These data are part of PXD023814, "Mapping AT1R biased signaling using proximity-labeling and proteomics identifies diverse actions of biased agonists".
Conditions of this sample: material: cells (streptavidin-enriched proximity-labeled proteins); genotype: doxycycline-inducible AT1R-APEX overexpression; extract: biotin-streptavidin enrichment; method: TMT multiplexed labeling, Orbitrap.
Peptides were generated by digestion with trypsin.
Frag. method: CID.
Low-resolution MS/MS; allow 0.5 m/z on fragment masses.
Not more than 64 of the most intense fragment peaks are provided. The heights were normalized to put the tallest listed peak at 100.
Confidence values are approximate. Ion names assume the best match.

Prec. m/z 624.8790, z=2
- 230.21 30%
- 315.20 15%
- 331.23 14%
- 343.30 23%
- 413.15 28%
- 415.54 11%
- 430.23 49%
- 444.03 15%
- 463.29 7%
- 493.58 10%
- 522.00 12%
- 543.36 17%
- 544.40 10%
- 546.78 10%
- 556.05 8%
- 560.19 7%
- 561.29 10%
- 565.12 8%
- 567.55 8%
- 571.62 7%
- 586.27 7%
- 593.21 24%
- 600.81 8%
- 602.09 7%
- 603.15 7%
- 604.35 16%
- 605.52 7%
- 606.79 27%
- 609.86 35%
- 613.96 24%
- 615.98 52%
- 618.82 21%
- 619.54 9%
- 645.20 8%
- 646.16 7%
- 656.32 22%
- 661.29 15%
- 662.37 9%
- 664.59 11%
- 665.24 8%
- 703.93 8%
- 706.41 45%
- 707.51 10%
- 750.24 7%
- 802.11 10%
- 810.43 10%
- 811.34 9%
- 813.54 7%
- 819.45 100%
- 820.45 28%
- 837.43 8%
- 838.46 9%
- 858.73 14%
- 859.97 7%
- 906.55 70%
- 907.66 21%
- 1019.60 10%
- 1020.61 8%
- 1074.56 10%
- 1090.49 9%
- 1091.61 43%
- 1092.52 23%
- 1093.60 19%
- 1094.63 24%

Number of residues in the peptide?
9 residues long.

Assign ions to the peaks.
y5+ (543.36), y6+ (656.32), y7+ (819.45), y8+ (906.55), b1+ (343.30), b3+ (593.21), b4+ (706.41), b8+ (1074.56), a1+ or y3-H2O+ (315.20), y4+ or b2+ (430.23), p-H2O++ (615.98), b4+ iso1 (707.51), y7+ iso1 (820.45), y8+ iso1 (907.66)

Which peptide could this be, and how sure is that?
(tmt)-LSYLLPSAR [0.99]

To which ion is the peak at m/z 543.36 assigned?
m/z 543.36 corresponds to y5+, i.e. the last 5 residues (LPSAR), charge 1+.